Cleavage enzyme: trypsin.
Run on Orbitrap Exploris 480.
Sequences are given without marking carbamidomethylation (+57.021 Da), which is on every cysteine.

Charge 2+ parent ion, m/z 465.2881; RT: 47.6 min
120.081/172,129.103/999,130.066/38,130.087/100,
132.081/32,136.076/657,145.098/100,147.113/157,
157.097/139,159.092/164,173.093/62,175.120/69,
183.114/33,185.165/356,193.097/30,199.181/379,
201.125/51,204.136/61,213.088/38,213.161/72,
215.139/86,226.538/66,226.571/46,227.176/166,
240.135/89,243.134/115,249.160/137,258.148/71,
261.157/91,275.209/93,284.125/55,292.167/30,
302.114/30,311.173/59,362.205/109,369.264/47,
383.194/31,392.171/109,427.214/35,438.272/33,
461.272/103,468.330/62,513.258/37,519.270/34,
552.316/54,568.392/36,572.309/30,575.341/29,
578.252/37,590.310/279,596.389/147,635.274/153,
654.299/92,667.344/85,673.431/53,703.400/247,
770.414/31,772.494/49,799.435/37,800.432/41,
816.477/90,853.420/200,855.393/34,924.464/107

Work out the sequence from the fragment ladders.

Precursor neutral mass is 928.562 Da (m/z 465.2881, charge state 2+).

y series (read from the C-terminus; start 19.018, water plus a proton):
y1 147.113: +128.095 = K
y2 261.157: +114.044 = N
y3 362.205: +101.048 = T
y4 461.272: +99.067 = V
y5 590.310: +129.038 = E
y6 703.400: +113.090 = L/I
y7 816.477: +113.077 = L/I
Going from the last y ion to the whole peptide (MH+): 113.09 = L/I

For the matched peptide, LLIEVTNK, the calculated mass is 928.559 Da. The ladders do not distinguish L from I.

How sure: 99%
Assignments: {"129.103": "y1-18", "199.181": "a2", "590.310": "y5", "703.400": "y6", "227.176": "b2", "147.113": "y1", "362.205": "y3", "461.272": "y4", "130.087": "y1-17", "261.157": "y2", "816.477": "y7", "572.309": "y5-18"}
Looks chimeric with: IVGVTAWDNYKK (3+, m/z 465.25): b2 213.161, y2 275.209, y3 438.272, y4 552.316, y5 667.344, y6 853.420, y7 924.464